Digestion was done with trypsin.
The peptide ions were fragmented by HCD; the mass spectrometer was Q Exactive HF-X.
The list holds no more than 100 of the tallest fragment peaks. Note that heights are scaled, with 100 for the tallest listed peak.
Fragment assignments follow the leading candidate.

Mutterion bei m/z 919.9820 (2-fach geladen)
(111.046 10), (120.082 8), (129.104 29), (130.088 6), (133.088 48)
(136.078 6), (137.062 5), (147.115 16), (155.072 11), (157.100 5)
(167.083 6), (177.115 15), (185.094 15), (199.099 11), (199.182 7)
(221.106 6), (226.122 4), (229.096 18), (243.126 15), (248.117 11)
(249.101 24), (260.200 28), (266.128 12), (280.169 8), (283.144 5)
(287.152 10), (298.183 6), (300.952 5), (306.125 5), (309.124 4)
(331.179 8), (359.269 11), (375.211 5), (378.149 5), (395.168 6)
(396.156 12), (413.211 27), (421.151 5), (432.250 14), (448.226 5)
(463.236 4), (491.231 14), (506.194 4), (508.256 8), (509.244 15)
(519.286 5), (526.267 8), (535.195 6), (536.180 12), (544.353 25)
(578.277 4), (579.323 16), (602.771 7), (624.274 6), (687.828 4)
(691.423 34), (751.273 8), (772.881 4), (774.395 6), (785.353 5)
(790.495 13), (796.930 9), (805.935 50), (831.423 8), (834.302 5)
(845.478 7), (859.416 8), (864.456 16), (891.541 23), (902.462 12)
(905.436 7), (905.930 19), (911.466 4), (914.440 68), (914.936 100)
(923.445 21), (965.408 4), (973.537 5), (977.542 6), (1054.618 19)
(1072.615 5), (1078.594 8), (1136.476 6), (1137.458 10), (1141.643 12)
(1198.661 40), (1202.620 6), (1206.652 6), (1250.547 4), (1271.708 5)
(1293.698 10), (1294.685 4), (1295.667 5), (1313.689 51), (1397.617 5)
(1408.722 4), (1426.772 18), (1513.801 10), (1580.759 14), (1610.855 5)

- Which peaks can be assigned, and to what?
  147.115 y1 +K; 260.200 y2 +I; 359.269 y3 +V; 544.353 y5 +GQ; 691.423 y6 +F; 790.495 y7 +V; 891.541 y8 +T; 1141.643 y10 +SY; 1198.661 y11 +G; 1313.689 y12 +D; 1426.772 y13 +L; 1513.801 y14 +S; 1610.855 y15 +P; 805.935 y15²⁺; 229.096 b3 +GGN; 526.267 b6 +PSL; 785.353 b9 +DGS; 129.104 y1-H2O; 130.088 y1-NH3; 1295.667 y12-H2O; 796.930 y15-H2O²⁺; 309.124 b4-NH3; 395.168 b5-H2O; 396.156 b5-NH3; 508.256 b6-H2O; 509.244 b6-NH3; 624.274 b7-NH3; 911.466 precursor-NH3²⁺; 413.211 internal-PSLD; 120.082 F immonium; 136.078 Y immonium

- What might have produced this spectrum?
  GGNPSLDGSYTVFGQVIK (99%)

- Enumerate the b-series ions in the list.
  b3, b6 and b9.

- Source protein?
  Peptidyl-prolyl cis-trans isomerase (KIJ07_08535, A0ABS7V4V5, Leuconostoc gelidum), residues 208 to 225; it is shared, with other genes numbering 3.